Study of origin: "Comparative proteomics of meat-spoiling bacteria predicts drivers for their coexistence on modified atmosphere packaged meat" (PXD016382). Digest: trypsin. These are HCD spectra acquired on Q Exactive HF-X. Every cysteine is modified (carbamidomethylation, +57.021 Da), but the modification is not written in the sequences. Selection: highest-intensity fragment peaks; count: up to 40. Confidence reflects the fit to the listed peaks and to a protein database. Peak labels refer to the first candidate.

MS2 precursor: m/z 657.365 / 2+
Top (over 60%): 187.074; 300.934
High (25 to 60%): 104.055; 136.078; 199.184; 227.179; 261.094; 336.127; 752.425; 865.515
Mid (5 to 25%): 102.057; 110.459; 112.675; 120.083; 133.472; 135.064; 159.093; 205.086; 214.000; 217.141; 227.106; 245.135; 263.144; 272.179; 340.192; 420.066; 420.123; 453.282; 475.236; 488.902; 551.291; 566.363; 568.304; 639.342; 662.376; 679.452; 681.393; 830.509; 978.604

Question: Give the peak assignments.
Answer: 205.086 y2 +EG, 336.127 y3 +M, 227.179 b2 +LL, 639.342 b6, 752.425 b7 +L, 865.515 b8 +L, 978.604 b9 +L, 187.074 y2-H2O, 199.184 a2, 217.141 internal LM-CO, 227.106 internal PE, 245.135 internal LM, 261.094 internal ME, 340.192 internal PEL, 566.363 internal PELLL, 102.057 immonium E, 104.055 immonium M

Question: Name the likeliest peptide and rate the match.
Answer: LLADPELLLMEG
Reliability: very high
Not ruled out: none in contention